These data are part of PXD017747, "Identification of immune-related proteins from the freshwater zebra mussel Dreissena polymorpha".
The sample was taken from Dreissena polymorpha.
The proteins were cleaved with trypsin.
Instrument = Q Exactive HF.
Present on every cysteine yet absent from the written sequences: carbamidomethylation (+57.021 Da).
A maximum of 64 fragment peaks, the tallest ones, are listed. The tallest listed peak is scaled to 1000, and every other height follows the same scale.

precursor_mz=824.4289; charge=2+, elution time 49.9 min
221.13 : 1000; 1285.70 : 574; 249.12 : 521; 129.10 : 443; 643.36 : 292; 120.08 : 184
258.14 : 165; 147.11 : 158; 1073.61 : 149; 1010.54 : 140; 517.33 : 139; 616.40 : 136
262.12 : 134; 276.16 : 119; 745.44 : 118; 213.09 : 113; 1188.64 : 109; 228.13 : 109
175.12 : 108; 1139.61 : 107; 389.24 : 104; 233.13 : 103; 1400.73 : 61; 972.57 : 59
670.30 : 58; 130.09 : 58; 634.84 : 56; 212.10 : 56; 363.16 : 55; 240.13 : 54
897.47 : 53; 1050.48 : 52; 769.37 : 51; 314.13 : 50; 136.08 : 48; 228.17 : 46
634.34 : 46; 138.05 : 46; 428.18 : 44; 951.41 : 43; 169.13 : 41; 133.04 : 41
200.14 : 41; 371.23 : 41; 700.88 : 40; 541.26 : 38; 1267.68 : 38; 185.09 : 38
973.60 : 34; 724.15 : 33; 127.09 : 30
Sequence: TFNPDTNLEVKIEK
Reliability: 90%
Mods: none; Mass error: -5.0 ppm; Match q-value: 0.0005; Protein: Uncharacterized protein (DPMN_187128, A0A9D4DMR7); Position in protein: 523-536; Species: Dreissena polymorpha; Residues whose order the peaks leave open: T1-F2, N7-L8
Labelled peaks:
221.13 : 1000 a2; 1285.70 : 574 y11; 249.12 : 521 b2; 129.10 : 443 y1-H2O; 643.36 : 292 y11++; 120.08 : 184 Imm-F
258.14 : 165 y2-H2O; 147.11 : 158 y1; 1073.61 : 149 y9; 1010.54 : 140 ?; 517.33 : 139 y4; 616.40 : 136 y5
262.12 : 134 int(FN); 276.16 : 119 y2; 745.44 : 118 y6; 213.09 : 113 int(PD); 1188.64 : 109 y10; 228.13 : 109 int(NL)
175.12 : 108 ?; 1139.61 : 107 ?; 389.24 : 104 y3; 233.13 : 103 ?; 1400.73 : 61 ?; 972.57 : 59 y8
670.30 : 58 int(PDTNLE); 130.09 : 58 y1-NH3; 634.84 : 56 y11-NH3++; 212.10 : 56 int(NP); 363.16 : 55 b3; 240.13 : 54 ?
897.47 : 53 ?; 1050.48 : 52 ?; 769.37 : 51 ?; 314.13 : 50 int(PDT); 136.08 : 48 ?; 228.17 : 46 int(VK)
634.34 : 46 y11-H2O++; 138.05 : 46 ?; 428.18 : 44 int(NPDT); 951.41 : 43 ?; 169.13 : 41 ?; 133.04 : 41 ?
200.14 : 41 int(NL-CO); 371.23 : 41 y3-H2O; 700.88 : 40 ?; 541.26 : 38 int(PDTNL); 1267.68 : 38 y11-H2O; 185.09 : 38 int(PD-CO)
973.60 : 34 ?; 724.15 : 33 ?; 127.09 : 30 ?